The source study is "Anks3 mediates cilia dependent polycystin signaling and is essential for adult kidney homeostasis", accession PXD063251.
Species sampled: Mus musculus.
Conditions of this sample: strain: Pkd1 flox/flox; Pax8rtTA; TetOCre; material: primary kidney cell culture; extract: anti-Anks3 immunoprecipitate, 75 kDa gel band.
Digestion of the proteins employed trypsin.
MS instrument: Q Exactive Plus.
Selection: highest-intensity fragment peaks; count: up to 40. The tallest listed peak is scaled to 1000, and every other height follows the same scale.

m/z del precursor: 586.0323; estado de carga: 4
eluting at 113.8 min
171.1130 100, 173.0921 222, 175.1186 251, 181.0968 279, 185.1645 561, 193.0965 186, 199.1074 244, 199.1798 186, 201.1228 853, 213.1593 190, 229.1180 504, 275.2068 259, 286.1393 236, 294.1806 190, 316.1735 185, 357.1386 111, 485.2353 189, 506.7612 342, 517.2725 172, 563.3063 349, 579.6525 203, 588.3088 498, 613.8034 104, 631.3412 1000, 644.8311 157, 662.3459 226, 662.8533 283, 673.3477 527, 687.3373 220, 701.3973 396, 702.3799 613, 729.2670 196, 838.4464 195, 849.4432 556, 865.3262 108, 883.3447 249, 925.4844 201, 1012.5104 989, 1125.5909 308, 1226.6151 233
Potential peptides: {"DPDQTDGPGLGYLSSHIANVER": "99%"}
Mods: none; Molecular formula: C99H153N29O37; Monoisotopic mass: 2340.0982 Da; Mass error: +0.8 ppm; Intensity explained: 38%; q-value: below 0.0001; Taxon: Mus musculus; Observed mass: 2340.100 Da
Annotation: 1012.5104 = y9, 673.3477 = y12++, 588.3088 = y5, 701.3973 = y6, 563.3063 = y10++, 506.7612 = y9++, 1125.5909 = y10, 175.1186 = y1, 883.3447 = b9, 925.4844 = y8, 729.2670 = b7, 838.4464 = y7, 517.2725 = y4, 644.8311 = y11++, 865.3262 = b9-H2O